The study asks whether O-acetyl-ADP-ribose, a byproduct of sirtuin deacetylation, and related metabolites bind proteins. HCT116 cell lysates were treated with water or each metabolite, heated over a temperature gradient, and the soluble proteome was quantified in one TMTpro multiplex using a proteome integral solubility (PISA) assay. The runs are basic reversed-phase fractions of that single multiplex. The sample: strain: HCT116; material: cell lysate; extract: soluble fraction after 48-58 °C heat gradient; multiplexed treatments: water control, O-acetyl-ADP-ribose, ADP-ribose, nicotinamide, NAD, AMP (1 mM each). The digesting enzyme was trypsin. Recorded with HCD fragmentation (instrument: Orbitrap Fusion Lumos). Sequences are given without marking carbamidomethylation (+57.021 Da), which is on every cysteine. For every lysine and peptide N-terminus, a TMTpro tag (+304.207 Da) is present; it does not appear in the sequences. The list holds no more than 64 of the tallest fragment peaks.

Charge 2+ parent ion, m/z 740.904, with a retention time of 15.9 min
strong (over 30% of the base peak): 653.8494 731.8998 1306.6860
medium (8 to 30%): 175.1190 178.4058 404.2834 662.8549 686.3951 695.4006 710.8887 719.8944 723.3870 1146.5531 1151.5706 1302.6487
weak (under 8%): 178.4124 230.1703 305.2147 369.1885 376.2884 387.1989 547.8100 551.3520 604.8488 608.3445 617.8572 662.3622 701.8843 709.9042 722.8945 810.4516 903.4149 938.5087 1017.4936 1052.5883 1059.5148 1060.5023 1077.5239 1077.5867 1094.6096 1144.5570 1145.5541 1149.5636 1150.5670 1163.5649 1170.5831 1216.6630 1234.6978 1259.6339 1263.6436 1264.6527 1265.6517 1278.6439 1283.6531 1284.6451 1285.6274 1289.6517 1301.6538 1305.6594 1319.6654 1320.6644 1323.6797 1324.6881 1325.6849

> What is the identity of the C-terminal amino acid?
It is arginine (R).

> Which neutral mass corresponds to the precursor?
Result 1479.793 Da; calc: (m/z − 1.00728) × 2.

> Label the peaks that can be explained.
731.8998 precursor-18(2+), 653.8494 b8(2+), 1306.6860 b8, 175.1190 y1, 404.2834 b1, 387.1989 y3, 1094.6096 b6, 376.2884 a1, 938.5087 b5, 1059.5148 y8-18, 547.8100 b6(2+), 369.1885 y3-18, 551.3520 b2, 810.4516 b4, 1077.5239 y8, 1060.5023 y8-17, 305.2147 whole tag, 1077.5867 b6-17

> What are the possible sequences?
VFCVQRPDR (prob. 0.95)

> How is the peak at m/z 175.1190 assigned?
You are looking at y1 at m/z 175.1190, which corresponds to the last residue (R), charge 1+.